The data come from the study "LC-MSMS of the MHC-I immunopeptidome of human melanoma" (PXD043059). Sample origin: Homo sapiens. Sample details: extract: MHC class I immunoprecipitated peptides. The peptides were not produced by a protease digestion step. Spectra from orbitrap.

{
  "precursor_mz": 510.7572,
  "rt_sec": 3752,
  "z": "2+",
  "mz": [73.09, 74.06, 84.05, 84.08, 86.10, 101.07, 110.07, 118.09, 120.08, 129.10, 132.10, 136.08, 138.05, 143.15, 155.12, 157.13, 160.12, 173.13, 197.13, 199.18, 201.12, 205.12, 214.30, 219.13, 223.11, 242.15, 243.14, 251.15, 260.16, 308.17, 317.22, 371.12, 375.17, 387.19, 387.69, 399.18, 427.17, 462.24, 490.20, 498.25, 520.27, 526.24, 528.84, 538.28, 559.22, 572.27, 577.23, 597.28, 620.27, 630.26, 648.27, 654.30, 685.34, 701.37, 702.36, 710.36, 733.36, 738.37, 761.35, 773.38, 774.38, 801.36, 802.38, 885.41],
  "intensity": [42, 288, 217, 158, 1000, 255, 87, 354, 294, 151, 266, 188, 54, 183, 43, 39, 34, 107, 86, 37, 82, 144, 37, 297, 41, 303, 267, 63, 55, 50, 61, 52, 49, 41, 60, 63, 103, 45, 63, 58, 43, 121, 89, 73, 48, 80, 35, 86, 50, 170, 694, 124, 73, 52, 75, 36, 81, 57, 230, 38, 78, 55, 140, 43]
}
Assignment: KMDDSALQL (99%)
Modifications: none
Elemental formula: C42H73N11O16S
Error: +4.0 ppm
Matched intensity: 47%
Bonds covered: 6 of 8
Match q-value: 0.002
Protein match: Sorting nexin-18 (SNX18, Q96RF0)
Protein positions: 437-445
Species: Homo sapiens
Precursor neutral mass: 1019.500 Da
Residues the ladder does not order: K1-D3
Annotation: 86.10 = imm(L/I) | 648.27 = b6 | 242.15 = y2-H2O | 243.14 = y2-NH3 | 132.10 = y1 | 101.07 = imm(Q) | 761.35 = b7 | 84.05 = imm(Q-NH3) | 630.26 = b6-H2O | 84.08 = imm(K-NH3) | 733.36 = a7 | 490.20 = b4 | 260.16 = y2 | 620.27 = a6 | 375.17 = b3 | 559.22 = b5-H2O | 577.23 = b5